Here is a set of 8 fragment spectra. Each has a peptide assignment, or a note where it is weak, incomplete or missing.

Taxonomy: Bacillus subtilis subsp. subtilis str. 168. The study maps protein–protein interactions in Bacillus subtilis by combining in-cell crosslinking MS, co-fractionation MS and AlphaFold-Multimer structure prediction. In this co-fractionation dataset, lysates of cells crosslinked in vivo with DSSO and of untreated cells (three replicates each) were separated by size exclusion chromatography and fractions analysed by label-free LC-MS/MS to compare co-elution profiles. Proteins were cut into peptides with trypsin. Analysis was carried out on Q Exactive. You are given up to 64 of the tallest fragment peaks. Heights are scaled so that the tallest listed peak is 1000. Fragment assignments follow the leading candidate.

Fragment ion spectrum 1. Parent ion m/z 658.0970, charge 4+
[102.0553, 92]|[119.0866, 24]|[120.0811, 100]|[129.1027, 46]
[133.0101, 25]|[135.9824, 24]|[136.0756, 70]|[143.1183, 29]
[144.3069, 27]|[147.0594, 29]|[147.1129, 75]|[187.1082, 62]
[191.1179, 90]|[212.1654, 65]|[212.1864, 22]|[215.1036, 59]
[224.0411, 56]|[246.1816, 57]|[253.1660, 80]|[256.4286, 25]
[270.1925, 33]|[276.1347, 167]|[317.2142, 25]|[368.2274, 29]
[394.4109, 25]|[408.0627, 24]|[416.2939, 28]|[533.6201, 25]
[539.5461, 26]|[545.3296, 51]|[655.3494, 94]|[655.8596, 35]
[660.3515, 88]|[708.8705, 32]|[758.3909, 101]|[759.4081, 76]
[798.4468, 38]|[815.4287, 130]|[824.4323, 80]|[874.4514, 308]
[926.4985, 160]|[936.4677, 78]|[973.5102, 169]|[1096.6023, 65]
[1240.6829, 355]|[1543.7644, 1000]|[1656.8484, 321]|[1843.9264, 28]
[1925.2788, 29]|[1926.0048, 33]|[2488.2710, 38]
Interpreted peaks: 102.0553 imm. E; 120.0811 imm. F; 129.1027 y1-H2O; 147.1129 y1; 187.1082 int. VD-CO; 215.1036 int. VD; 246.1816 y2; 253.1660 b2-NH3; 270.1925 b2; 416.2939 y4; 545.3296 y5; 660.3515 y6; 874.4514 y8; 973.5102 y9; 1240.6829 b11; 1543.7644 b13; 1656.8484 b14
Best match: LRPFLLRDGGDC[+71.0371]ELVDVDEGIVK [90%]

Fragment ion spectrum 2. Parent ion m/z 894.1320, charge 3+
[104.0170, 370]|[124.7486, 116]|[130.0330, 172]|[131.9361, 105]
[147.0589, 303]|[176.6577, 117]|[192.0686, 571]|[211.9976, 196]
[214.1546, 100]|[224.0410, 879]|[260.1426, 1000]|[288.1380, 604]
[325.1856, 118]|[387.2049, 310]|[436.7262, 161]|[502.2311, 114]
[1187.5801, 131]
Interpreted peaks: 147.0589 a1; 260.1426 a2; 288.1380 b2; 325.1856 int. PVQ; 387.2049 b3; 502.2311 b4; 1187.5801 y11
Best match: C[+71.0371]LVDIGAEAPVQIIC[+71.0371]GAPNVDKGQK [60%]

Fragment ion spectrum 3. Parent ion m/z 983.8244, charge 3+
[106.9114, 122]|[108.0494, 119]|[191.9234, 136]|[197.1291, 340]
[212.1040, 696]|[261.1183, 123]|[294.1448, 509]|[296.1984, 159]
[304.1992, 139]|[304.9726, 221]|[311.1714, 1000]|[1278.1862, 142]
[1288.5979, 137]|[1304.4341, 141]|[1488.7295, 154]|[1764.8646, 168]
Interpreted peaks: 197.1291 int. PV; 212.1040 b2; 294.1448 b3-NH3; 296.1984 int. PVV; 311.1714 b3; 1764.8646 y18
Best match: NPVVGETIFIDPGHGDQDSGAIGNGLLEK [60%]

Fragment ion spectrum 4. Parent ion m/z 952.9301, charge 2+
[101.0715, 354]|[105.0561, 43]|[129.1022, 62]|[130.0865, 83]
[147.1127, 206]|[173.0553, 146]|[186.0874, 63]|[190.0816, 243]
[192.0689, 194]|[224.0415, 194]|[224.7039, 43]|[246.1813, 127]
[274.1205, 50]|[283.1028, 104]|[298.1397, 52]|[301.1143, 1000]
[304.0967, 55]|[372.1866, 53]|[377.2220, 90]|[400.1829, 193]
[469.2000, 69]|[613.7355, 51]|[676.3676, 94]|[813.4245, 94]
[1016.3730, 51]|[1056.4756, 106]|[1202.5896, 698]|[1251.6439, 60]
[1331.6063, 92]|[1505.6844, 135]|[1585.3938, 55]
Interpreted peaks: 101.0715 imm. Q; 129.1022 y1-H2O; 130.0865 y1-NH3; 147.1127 y1; 173.0553 b2; 186.0874 int. GQ; 246.1813 y2; 274.1205 int. VC[+71.0371]; 283.1028 b3-H2O; 301.1143 b3; 304.0967 int. C[+71.0371]E; 372.1866 a4; 377.2220 y3; 400.1829 b4; 676.3676 y6; 813.4245 y7; 1202.5896 y10; 1505.6844 y12
Best match: DGQVC[+71.0371]EPYEHGEIMVK [90%]

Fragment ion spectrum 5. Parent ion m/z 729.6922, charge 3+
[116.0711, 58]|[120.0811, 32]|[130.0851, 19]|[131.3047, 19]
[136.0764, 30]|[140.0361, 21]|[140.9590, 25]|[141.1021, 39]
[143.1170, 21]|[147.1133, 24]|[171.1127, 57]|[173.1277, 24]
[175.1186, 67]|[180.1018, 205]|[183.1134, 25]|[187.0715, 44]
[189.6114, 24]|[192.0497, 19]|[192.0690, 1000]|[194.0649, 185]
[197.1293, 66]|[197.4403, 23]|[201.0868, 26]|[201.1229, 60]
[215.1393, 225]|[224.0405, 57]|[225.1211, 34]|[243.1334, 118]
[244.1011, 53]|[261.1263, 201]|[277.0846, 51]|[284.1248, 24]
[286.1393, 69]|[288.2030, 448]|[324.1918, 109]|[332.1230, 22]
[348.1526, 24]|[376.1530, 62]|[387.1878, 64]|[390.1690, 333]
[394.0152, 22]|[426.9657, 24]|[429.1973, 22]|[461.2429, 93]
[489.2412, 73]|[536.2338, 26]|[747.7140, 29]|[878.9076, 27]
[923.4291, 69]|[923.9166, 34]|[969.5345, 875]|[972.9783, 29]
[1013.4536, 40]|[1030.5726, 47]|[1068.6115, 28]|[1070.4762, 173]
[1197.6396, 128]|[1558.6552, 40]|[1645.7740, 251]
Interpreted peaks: 175.1186 y1; 215.1393 a2; 225.1211 b2-H2O; 243.1334 b2; 288.2030 y2; 324.1918 b3-H2O; 878.9076 y14-H2O^2+; 923.4291 y15^2+; 972.9783 y16^2+; 1558.6552 b13; 1645.7740 y13
Best match: EIVAEPC[+71.0371]TDEDRELLDLR [90%]

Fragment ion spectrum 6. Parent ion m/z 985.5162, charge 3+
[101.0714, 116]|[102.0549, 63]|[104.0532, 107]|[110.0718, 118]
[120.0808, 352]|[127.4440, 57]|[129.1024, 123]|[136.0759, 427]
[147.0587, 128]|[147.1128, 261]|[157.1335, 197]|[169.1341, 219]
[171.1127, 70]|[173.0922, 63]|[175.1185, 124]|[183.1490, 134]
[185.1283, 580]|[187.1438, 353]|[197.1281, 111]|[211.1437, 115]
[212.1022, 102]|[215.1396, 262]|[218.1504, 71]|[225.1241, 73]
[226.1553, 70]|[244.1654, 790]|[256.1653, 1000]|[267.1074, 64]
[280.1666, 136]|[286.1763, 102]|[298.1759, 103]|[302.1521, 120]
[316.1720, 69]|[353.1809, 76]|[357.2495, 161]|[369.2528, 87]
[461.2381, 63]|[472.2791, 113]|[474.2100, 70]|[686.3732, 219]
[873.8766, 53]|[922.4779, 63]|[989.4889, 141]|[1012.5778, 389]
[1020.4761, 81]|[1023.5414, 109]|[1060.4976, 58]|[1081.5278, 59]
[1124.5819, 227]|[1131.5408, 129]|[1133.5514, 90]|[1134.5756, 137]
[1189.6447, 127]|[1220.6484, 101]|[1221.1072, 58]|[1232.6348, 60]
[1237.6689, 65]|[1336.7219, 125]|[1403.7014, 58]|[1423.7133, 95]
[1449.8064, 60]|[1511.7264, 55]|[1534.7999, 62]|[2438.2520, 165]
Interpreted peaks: 102.0549 imm. E; 129.1024 y1-H2O; 136.0759 imm. Y; 147.1128 y1; 171.1127 b2; 226.1553 y2-H2O; 244.1654 y2; 286.1763 y5^2+; 357.2495 y3; 472.2791 y4; 922.4779 y8; 1020.4761 b10; 1023.5414 y9; 1124.5819 y10; 1133.5514 b11; 1220.6484 y11-NH3; 1232.6348 b12; 1237.6689 y11
Best match: VAC[+71.0371]ETSVTTGLVLVSGEITTSTYVDIPK [90%]

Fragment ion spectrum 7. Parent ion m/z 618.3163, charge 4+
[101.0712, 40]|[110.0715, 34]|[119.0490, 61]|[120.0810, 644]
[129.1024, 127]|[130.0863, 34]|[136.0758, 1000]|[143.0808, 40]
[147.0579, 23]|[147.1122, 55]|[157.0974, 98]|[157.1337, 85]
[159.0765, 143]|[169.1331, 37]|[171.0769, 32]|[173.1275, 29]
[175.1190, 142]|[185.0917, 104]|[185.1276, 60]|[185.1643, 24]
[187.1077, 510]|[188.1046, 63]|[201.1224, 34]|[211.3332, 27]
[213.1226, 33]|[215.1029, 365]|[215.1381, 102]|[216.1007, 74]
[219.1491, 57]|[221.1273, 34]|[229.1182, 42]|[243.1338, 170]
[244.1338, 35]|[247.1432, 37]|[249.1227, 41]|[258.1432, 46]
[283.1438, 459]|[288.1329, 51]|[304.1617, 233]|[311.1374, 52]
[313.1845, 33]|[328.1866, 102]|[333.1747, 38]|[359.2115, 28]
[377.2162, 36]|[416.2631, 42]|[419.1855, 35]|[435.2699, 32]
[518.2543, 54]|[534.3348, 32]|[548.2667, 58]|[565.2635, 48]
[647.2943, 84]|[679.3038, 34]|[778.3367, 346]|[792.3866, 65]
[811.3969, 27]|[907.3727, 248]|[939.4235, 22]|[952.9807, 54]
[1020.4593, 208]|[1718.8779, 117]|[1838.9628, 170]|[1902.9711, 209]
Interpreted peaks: 120.0810 imm. F; 136.0758 imm. Y; 175.1190 y1; 258.1432 int. TGV; 283.1438 a2; 311.1374 b2; 435.2699 y3; 534.3348 y4; 1718.8779 y14; 1838.9628 y16-CH4SO; 1902.9711 y16
Best match: YFTGVPSPVKRPEDTDM(+15.99)VIFR [90%]
Bond coverage: 6 of 20

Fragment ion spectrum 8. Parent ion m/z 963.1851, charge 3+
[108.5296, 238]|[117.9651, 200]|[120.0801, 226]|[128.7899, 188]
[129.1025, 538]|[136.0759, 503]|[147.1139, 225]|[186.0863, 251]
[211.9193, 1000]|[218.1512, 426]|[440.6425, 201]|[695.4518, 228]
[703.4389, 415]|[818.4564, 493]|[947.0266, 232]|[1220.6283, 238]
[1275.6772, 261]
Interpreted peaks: 129.1025 y1-H2O; 136.0759 imm. Y; 147.1139 y1; 218.1512 y2; 695.4518 b7; 703.4389 y7; 818.4564 y8; 1275.6772 y12
Best match: KIAPTIALNNLNADYQDTIDASLTIAK [60%]